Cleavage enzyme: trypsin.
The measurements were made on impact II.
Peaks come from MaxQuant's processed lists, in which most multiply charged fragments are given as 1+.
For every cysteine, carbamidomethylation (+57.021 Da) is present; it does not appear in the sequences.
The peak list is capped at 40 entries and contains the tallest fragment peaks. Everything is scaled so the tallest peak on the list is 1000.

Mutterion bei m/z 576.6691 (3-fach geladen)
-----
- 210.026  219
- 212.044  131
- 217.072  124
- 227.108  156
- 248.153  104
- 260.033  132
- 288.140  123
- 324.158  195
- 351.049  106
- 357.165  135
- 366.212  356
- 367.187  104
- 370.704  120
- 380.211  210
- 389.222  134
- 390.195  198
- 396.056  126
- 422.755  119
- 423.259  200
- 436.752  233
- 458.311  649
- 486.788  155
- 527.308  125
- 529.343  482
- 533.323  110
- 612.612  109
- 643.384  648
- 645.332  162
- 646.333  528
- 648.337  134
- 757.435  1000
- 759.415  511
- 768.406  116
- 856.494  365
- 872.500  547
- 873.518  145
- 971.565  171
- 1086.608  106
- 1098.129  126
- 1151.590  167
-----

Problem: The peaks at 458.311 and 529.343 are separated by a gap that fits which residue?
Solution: A difference of 71.032 is observed; it matches alanine (A), residue mass 71.037.

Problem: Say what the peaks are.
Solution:
757.435: y7
458.311: y4
643.384: y6
872.500: b7
646.333: b5
759.415: b6
529.343: y5
856.494: y8
436.752: b7²⁺
380.211: b6²⁺
971.565: b8
370.704: y7-NH3²⁺
533.323: y10-NH3²⁺

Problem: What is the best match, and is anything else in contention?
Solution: FQRVDILVNNAGILR, firm, 99%

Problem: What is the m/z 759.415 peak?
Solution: The peak at m/z 759.415 belongs to b6, i.e. the first 6 residues (FQRVDI), charge 1+.